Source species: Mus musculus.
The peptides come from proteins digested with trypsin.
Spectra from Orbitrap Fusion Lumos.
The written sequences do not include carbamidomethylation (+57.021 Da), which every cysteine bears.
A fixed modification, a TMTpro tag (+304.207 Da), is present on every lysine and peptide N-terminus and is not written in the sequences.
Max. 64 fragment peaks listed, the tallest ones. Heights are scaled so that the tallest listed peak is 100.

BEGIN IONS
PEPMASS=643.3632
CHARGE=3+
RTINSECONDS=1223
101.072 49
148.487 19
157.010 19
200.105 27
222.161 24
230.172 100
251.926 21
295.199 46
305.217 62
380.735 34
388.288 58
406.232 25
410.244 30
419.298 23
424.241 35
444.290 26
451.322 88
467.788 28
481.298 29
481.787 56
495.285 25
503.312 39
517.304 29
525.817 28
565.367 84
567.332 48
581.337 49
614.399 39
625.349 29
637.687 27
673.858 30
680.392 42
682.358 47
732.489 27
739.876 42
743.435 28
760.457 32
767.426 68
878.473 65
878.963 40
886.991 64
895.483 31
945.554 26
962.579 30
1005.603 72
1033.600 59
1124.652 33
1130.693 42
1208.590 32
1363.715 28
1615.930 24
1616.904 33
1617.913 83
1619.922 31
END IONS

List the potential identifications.
RAVETTAQSDNK
How sure: 0.99
Close rivals: nothing close

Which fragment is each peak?
101.07 is immonium Q; 305.22 is cleaved tag; 380.74 is b4++; 451.32 is y1; 481.79 is b6++; 517.30 is b7++; 565.37 is y2; 581.34 is b8++; 614.40 is b3-NH3; 637.69 is prec-NH3+++; 673.86 is b10-NH3++; 680.39 is y3; 682.36 is b10++; 743.44 is b4-NH3; 760.46 is b4; 767.43 is y4; 895.48 is y5; 1005.60 is a7; 1033.60 is b7; 1363.72 is b10

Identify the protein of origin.
V-type proton ATPase catalytic subunit A (Atp6v1a, P50516), residues 553 to 564.